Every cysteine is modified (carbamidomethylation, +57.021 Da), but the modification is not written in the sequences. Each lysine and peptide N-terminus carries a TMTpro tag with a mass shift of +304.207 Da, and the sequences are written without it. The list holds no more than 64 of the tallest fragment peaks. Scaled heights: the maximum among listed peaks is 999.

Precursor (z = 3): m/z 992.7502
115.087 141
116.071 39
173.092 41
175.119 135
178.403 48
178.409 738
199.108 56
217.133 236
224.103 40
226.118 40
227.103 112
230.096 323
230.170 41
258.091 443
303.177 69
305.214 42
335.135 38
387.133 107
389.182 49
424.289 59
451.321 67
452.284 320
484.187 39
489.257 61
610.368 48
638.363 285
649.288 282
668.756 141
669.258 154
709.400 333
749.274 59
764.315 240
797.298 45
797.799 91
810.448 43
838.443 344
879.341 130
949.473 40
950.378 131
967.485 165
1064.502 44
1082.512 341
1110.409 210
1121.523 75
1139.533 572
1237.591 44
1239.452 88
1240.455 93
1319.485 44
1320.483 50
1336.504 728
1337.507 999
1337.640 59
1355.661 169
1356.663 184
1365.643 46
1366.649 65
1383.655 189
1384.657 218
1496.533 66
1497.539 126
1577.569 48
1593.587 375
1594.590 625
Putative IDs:
  FWAEEDGPFPCPECADDCWQR [99%]
Modified residues: only the fixed ones | Formula: C124[13C]7H179N31[15N]2O41S3 | Monoisotopic mass: 2975.2274 Da | Matched intensity: 83% | Bonds covered: 19 of 20 | From protein: E3 ubiquitin-protein ligase RNF187 (RNF187, Q5TA31) | Measured neutral mass: 2975.229 Da
Matched peaks: 175.119: y1; 303.177: y2; 489.257: y3; 649.288: y4; 764.315: y5; 879.341: y6; 950.378: y7; 1110.409: y8; 1239.452: y9; 1336.504: y10; 668.756: y10++; 1496.533: y11; 1593.587: y12; 797.298: y12++; 452.284: b1; 638.363: b2; 709.400: b3; 838.443: b4; 967.485: b5; 1082.512: b6; 1139.533: b7; 1383.655: b9; 1319.485: y10-NH3; 949.473: b5-H2O; 1064.502: b6-H2O; 1121.523: b7-H2O; 1365.643: b9-H2O; 424.289: a1; 610.368: a2; 810.448: a4; 1355.661: a9; 199.108: internal PE-CO; 227.103: internal PE; 230.096: internal PC-CO; 258.091: internal PC; 387.133: internal CPE; 484.187: internal PCPE; 305.214: intact tag; 669.258: y10++ M+1; 1240.455: y9 M+1; 1320.483: y10-NH3 M+1; 1337.507: y10 M+1; 1356.663: a9 M+1; 1366.649: b9-H2O M+1; 1384.657: b9 M+1; 1594.590: y12 M+1

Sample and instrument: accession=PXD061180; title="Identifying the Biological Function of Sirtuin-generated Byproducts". The analysed material came from Homo sapiens. Sample conditions: strain: HCT116; material: cell lysate; extract: soluble fraction after 48-58 °C heat gradient; multiplexed treatments: water control, O-acetyl-ADP-ribose, ADP-ribose, nicotinamide, NAD, AMP (1 mM each). The peptides come from proteins digested with trypsin. The instrument was Orbitrap Fusion Lumos, and the fragmentation method was HCD.